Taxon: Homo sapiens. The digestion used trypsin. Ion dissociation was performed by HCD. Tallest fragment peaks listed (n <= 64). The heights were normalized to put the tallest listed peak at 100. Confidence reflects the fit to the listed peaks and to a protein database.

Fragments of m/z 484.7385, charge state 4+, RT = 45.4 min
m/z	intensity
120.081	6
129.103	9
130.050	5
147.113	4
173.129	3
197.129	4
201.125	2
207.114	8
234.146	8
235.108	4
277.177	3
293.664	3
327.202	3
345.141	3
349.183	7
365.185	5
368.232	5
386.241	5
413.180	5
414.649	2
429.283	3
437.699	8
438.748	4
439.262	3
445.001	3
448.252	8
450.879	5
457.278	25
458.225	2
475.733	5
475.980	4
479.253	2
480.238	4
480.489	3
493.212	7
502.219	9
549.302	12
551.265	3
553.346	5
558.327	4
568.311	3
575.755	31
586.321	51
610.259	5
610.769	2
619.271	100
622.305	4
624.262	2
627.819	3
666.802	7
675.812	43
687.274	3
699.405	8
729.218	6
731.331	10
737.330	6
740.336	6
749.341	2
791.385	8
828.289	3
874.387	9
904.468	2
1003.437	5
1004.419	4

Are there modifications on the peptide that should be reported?
No modification to report.

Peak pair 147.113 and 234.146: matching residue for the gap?
With a residue mass of 87.032, serine (S) matches the gap of 87.033.

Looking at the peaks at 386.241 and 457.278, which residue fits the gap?
Delta = 71.037; match: alanine (A) (residue mass 71.037).

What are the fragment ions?
619.27: y10++
586.32: b6
675.81: y11++
575.76: y9++
457.28: b5
731.33: y12-H2O++
874.39: y7
502.22: y8++
129.10: y1-H2O
207.11: internal SF-CO
234.15: y2
437.70: y7++
699.41: b7
666.80: y11-H2O++
493.21: y8-H2O++
120.08: immonium F
737.33: y6
740.34: y12++
368.23: b4-H2O
386.24: b4
1003.44: y8
413.18: y10+++
450.88: y11+++
365.19: y3
147.11: y1
480.24: parent-H2O++++
235.11: internal SF
622.31: y5
558.33: a6
429.28: a5
568.31: b6-H2O
345.14: internal GSAE
293.66: b6++
480.49: parent-H2O++++ 13C
173.13: internal LS-CO
551.27: y4
201.13: internal LS

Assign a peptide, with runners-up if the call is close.
KIGSAELSFEHDAWMSK (99%)

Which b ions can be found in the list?
b4, b5, b6 and b7.

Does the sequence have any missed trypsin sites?
1, after K1.

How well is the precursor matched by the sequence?
Since the calculated m/z is 484.7372, the error works out to +2.7 ppm.